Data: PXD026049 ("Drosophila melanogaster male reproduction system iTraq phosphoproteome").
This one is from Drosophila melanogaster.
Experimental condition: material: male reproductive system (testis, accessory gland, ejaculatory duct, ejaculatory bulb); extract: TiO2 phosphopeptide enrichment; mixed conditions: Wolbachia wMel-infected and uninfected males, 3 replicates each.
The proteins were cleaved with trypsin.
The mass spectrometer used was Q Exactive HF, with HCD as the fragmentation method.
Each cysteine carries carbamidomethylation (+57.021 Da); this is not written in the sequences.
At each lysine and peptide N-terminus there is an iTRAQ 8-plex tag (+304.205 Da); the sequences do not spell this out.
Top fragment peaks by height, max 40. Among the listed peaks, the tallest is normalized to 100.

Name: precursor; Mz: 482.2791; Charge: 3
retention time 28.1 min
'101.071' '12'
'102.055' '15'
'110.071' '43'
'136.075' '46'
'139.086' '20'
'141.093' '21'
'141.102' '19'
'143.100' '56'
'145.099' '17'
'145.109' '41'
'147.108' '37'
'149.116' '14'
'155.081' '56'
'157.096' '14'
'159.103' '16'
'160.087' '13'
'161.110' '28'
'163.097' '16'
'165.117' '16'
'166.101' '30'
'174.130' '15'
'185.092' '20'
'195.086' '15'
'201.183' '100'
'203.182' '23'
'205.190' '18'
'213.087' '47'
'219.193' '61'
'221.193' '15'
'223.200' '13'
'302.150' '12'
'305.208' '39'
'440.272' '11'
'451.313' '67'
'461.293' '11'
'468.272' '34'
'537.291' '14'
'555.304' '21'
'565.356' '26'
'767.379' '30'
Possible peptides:
#1 YSPDINK | confident, 99%
Precursor mass error: -2.0 ppm
Share of listed intensity explained: 26%
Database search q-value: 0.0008
Precursor neutral mass: 1443.815 Da
Matched peaks:
136.08  immonium Y
305.21  intact tag
440.27  a1
451.31  y1
468.27  b1
537.29  b2-H2O
555.30  b2
565.36  y2
767.38  b4